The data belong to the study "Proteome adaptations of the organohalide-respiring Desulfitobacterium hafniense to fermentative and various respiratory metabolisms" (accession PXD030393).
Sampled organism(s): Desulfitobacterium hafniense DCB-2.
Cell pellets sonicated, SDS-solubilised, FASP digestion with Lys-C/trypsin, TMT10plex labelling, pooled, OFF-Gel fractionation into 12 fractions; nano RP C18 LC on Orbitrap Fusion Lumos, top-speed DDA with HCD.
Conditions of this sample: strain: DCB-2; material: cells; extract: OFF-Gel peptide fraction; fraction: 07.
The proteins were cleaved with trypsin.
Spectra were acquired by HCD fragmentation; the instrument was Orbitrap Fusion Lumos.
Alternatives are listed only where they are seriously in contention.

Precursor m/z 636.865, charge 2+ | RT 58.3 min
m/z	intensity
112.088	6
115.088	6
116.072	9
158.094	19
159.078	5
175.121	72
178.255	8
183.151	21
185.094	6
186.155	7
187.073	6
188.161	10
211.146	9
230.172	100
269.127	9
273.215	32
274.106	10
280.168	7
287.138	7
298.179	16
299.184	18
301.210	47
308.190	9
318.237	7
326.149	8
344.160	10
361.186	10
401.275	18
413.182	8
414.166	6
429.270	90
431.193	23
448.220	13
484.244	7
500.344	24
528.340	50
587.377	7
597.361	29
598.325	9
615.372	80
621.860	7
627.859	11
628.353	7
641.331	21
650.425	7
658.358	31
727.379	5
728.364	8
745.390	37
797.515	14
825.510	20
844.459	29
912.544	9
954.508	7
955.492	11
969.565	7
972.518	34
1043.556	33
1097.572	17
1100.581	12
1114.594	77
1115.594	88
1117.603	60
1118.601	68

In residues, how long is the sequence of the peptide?
Residues: 10.

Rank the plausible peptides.
  (tmt)-AQVSPISGER: high

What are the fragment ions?
230.172,tag ion
429.270,b2
615.372,b4
175.121,y1
528.340,b3
301.210,b1
745.390,y7
972.518,y9
273.215,a1
658.358,y6
844.459,y8
597.361,b4-H2O
500.344,a3
431.193,y4-NH3
183.151,int(PI-CO)
641.331,y6-NH3
825.510,b6
158.094,y1-NH3
401.275,a2
298.179,int(SPI)
797.515,a6
448.220,y4
627.859,precursor-H2O^2+
955.492,y9-NH3
344.160,y3-NH3
361.186,y3
274.106,int(SGE)
211.146,int(PI)
912.544,b7
728.364,y7-NH3
287.138,y2-NH3
280.168,int(SPI-H2O)
587.377,a4
969.565,b8
628.353,precursor-NH3^2+
484.244,int(PISGE)
954.508,y9-H2O
185.094,int(SP)
112.088,imm. R-NH3
187.073,int(GE)
159.078,int(GE-CO)
727.379,y7-H2O

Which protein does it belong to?
histidine kinase (Dhaf_4049, B8FT43), residues 198 to 207.

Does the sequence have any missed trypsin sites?
No missed cleavages.

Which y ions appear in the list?
y1, y3, y4, y6, y7, y8 and y9.